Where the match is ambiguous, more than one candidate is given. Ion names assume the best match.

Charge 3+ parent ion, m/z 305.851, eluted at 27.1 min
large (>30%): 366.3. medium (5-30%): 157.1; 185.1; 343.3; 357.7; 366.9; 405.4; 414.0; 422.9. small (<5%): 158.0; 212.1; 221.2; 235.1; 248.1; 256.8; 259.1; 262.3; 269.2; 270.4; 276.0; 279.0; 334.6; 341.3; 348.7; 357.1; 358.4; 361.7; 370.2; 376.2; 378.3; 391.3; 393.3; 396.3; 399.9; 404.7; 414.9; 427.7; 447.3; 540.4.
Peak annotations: 376.2 y3, 447.3 y4, 366.3 y6++, 422.9 y7++, 185.1 b2, 414.0 y7-H2O++, 157.1 a2
Plausible peptides:
- ALQRAQKT (likely)
- AIRQAKASA (long shot)
Measured neutral mass: 914.531 Da

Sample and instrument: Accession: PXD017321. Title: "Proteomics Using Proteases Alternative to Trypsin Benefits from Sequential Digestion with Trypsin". The sample is from Schizosaccharomyces pombe OY26. Experimental condition: strain: oy26; material: whole cell lysate; extract: in-gel digest with GluC. Peptides were generated by digestion with Glu-C. The mass spectrometer used was LTQ Orbitrap Elite, with CID as the fragmentation method. MS2 resolution: low (0.5 m/z tolerance).